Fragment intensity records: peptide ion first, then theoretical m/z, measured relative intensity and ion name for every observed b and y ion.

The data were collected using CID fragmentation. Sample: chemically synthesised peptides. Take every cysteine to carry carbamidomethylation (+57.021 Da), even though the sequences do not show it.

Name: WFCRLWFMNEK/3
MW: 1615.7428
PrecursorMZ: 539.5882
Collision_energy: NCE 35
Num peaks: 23
261.123 4 y4²⁺
276.155 1 y2
325.647 2 b4²⁺
334.155 13 b2
382.189 5 b5²⁺
390.198 7 y3
427.697 3 y6²⁺
475.229 24 b6²⁺
484.239 2 y7²⁺
494.186 8 b3
521.239 42 y4
548.763 4 b7²⁺
562.289 7 y8²⁺
614.283 3 b8²⁺
642.305 100 y9²⁺
650.287 4 b4
668.307 60 y5
671.305 1 b9²⁺
715.839 60 y10²⁺
735.826 33 b10²⁺
763.371 3 b5
854.387 3 y6
949.450 4 b6

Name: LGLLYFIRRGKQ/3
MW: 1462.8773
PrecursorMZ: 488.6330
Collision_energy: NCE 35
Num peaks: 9
171.113 3 b2
284.197 7 b3
397.281 2 b4
452.777 6 y7²⁺
534.309 53 y8²⁺
590.851 83 y9²⁺
647.393 100 y10²⁺
659.411 7 b11²⁺
675.904 52 y11²⁺

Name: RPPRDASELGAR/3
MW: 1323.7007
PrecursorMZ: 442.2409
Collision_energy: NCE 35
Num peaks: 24
175.119 17 y1
208.634 1 y4²⁺
246.156 4 y2
254.161 29 b2
303.178 37 y3
311.675 75 b5²⁺
316.672 2 y6²⁺
347.193 5 b6²⁺
351.214 2 b3
352.190 2 y7²⁺
390.709 17 b7²⁺
409.704 4 y8²⁺
416.262 55 y4
455.230 35 b8²⁺
487.754 4 y9²⁺
511.773 7 b9²⁺
536.281 32 y10²⁺
540.283 38 b10²⁺
545.304 13 y5
575.802 64 b11²⁺
584.807 100 y11²⁺
632.336 13 y6
703.373 33 y7
818.400 8 y8

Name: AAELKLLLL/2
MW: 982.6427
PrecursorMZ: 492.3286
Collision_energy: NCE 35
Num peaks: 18
143.081 4 b2
245.186 44 y2
272.124 12 b3
356.770 3 y6²⁺
358.270 5 y3
370.239 9 b7²⁺
385.208 19 b4
421.292 18 y7²⁺
426.781 50 b8²⁺
456.810 6 y8²⁺
471.354 10 y4
513.303 6 b5
599.449 24 y5
626.387 11 b6
712.533 25 y6
739.471 75 b7
841.576 37 y7
852.555 100 b8

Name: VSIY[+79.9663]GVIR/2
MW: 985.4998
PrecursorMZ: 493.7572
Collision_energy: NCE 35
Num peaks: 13
175.119 5 y1
187.108 8 b2
288.203 7 y2
300.192 1 b3
387.271 2 y3
400.707 100 y6²⁺
444.293 71 y4
543.221 11 b4
687.323 49 y5
699.311 3 b6
800.407 36 y6
812.395 5 b7
887.439 16 y7